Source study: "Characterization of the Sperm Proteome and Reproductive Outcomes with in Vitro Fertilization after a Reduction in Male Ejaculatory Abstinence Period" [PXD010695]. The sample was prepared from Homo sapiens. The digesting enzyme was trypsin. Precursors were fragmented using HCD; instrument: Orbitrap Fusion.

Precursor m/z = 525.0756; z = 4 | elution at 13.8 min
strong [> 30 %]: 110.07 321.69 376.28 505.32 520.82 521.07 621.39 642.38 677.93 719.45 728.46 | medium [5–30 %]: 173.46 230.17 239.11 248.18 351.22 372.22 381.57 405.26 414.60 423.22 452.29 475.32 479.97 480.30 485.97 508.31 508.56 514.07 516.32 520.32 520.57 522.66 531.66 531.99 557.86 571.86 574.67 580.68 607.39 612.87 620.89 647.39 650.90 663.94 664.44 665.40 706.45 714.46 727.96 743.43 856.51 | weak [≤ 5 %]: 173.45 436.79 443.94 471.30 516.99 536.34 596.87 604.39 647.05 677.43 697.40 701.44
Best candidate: [+229.1629]-RK[+229.1629]EAQAVLTHEK[+229.1629] (confident, 99%)
Molecular formula: C84[13C]12H164N23[15N]3O25
Theoretical neutral mass: 2096.2675 Da
Mass error: +2.8 ppm
Backbone bonds with an ion: 8 of 11
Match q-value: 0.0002
Taxon: Homo sapiens
Peaks accounted for: 110.07 (Imm-H), 230.17 (intact tag), 239.11 (internal TH), 321.69 (y3++), 372.22 (y4++), 376.28 (y1), 381.57 (b6+++), 414.60 (b7+++), 436.79 (b3++), 452.29 (b8+++), 485.97 (b9+++), 505.32 (y2), 520.57 (prec-H2O++++), 520.82 (prec-NH3++++), 521.07 (prec-NH3++++ isotope), 531.66 (b10+++), 531.99 (b10+++ isotope), 536.34 (b5++), 571.86 (b6++), 574.67 (b11+++), 612.87 (b7-NH3++), 621.39 (b7++), 642.38 (y3), 677.93 (b8++), 719.45 (b9-H2O++), 728.46 (b9++), 743.43 (y4), 856.51 (y5)